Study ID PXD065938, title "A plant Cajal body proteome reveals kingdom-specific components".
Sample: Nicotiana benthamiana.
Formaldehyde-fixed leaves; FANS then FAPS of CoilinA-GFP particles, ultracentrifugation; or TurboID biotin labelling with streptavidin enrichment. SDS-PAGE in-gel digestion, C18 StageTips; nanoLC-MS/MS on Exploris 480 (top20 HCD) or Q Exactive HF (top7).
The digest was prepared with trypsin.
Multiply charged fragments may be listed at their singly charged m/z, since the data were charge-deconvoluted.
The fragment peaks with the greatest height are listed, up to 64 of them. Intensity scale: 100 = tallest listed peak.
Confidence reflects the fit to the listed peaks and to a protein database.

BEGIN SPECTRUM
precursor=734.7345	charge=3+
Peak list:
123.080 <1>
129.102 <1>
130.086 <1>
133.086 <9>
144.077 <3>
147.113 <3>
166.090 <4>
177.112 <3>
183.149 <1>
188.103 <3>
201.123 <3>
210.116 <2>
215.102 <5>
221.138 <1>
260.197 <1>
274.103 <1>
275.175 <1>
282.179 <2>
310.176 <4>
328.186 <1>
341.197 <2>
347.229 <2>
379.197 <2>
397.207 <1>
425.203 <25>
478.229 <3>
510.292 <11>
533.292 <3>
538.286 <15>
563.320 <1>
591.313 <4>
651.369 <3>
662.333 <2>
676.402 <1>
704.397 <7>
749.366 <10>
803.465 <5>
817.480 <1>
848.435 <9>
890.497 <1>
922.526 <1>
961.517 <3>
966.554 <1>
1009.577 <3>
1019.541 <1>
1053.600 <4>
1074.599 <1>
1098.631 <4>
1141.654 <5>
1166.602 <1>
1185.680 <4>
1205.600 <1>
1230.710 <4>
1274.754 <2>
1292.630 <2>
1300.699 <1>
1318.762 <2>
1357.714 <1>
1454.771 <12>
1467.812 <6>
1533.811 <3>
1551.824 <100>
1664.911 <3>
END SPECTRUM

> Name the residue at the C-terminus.
K, lysine.

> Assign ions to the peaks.
147.113 = y1; 260.197 = y2; 347.229 = y3; 533.292 = y5; 662.333 = y6; 749.366 = y7; 848.435 = y8; 961.517 = y9; 1074.599 = y10; 1300.699 = y12; 1357.714 = y13; 1454.771 = y14; 1551.824 = y15; 1664.911 = y16; 310.176 = b3; 425.203 = b4; 538.286 = b5; 651.369 = b6; 129.102 = y1-H2O; 130.086 = y1-NH3; 1533.811 = y15-H2O; 282.179 = a3; 397.207 = a4; 510.292 = a5; 201.123 = internal SI; 215.102 = internal VD; 274.103 = internal SEG; 328.186 = internal VDI; 478.229 = internal PPGPE; 591.313 = internal PPGPEL

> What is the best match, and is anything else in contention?
1) [Gln->pyro-Glu]-QVVDIIPPGPELLVSEGESIK, 0.99

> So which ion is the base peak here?
m/z: 1551.824 | Ion: y15 | Description: the last 15 residues (PPGPELLVSEGESIK), charge 1+